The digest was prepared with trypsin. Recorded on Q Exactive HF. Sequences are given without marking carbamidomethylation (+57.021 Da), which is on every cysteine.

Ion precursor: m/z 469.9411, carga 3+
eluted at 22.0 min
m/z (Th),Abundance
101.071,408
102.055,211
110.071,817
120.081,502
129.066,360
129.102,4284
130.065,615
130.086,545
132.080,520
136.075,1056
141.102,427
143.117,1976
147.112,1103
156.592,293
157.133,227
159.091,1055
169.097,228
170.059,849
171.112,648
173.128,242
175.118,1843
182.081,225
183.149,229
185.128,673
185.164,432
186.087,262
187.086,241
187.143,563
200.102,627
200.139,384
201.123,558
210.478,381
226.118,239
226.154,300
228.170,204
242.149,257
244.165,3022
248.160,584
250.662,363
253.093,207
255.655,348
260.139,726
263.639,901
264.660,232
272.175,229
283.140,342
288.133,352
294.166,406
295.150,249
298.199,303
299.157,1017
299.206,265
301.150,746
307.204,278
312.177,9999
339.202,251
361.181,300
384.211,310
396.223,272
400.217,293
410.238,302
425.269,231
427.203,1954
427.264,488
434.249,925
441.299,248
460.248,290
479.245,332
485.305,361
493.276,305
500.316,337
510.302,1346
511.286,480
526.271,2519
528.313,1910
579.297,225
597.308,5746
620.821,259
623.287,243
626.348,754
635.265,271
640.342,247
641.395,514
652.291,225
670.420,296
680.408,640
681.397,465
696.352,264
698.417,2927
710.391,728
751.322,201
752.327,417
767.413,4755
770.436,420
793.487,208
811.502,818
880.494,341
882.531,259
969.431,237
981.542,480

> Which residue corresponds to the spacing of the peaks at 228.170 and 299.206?
With a residue mass of 71.037, alanine (A) matches the gap of 71.036.

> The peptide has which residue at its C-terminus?
Arginine, R.

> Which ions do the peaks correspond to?
175.118 y1 +R, 312.177 y2 +H, 156.592 y2++, 427.203 y3 +D, 526.271 y4 +V, 263.639 y4++, 597.308 y5 +A, 299.157 y5++, 710.391 y6 +I, 767.413 y7 +G, 384.211 y7++, 880.494 y8 +I, 981.542 y9 +T, 228.170 b2 +KV, 299.206 b3 +A, 427.264 b4 +Q, 528.313 b5 +T, 264.660 b5++, 641.395 b6 +I, 698.417 b7 +G, 811.502 b8 +I, 882.531 b9 +A, 294.166 y2-H2O, 295.150 y2-NH3, 579.297 y5-H2O, 141.102 b3-H2O++, 410.238 b4-NH3, 510.302 b5-H2O, 511.286 b5-NH3, 255.655 b5-H2O++, 680.408 b7-H2O, 681.397 b7-NH3, 793.487 b8-H2O, 500.316 a5, 670.420 a7, 143.117 internal VA-CO, 157.133 internal IA-CO, 171.112 internal VA, 185.128 internal IA, 200.102 internal AQ, 242.149 internal GIA, 253.093 internal DH, 283.140 internal AQT-H2O, 301.150 internal AQT, 400.217 internal VAQT, 101.071 Q immonium, 110.071 H immonium

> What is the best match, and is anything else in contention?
{"KVAQTIGIAVDHR": "99%"}